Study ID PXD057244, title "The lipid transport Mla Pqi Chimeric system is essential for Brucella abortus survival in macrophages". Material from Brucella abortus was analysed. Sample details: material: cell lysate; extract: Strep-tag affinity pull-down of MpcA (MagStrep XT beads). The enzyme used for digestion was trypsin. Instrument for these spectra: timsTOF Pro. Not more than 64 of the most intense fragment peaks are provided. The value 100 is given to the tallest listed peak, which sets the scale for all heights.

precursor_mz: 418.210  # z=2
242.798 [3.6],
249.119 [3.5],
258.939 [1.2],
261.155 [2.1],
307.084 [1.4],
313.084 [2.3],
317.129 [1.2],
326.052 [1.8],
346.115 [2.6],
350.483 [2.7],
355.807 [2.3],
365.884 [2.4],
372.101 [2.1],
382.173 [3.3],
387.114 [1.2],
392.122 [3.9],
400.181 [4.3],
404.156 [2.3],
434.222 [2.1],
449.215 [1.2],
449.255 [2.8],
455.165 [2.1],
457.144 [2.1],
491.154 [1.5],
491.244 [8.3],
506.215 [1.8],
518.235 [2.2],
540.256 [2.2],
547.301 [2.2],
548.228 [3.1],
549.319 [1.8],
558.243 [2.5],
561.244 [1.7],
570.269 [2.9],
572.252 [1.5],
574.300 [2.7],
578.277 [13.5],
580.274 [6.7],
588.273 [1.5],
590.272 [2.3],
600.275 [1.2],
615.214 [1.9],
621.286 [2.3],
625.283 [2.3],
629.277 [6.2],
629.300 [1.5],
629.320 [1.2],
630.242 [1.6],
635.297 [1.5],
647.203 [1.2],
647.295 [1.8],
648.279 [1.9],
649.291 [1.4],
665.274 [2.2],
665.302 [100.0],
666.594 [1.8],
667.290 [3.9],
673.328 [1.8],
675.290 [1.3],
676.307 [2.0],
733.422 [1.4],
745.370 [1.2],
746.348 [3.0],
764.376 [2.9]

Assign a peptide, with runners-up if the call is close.
1) AVSSGC(+57.02)VR [99%]

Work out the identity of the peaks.
317.129: internal-GC(+57.02)V, 434.222: y3, 491.244: y4, 561.244: y5-NH3, 578.277: y5, 647.295: y6-H2O, 648.279: y6-NH3, 665.302: y6, 764.376: y7

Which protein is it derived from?
L,D-TPase catalytic domain-containing protein (BruAb1_0586, Q57EH0), residues 209 to 216.

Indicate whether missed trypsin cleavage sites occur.
Count: 0.

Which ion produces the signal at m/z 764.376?
The peak at m/z 764.376 belongs to y7, i.e. the last 7 residues (VSSGCVR), charge 1+.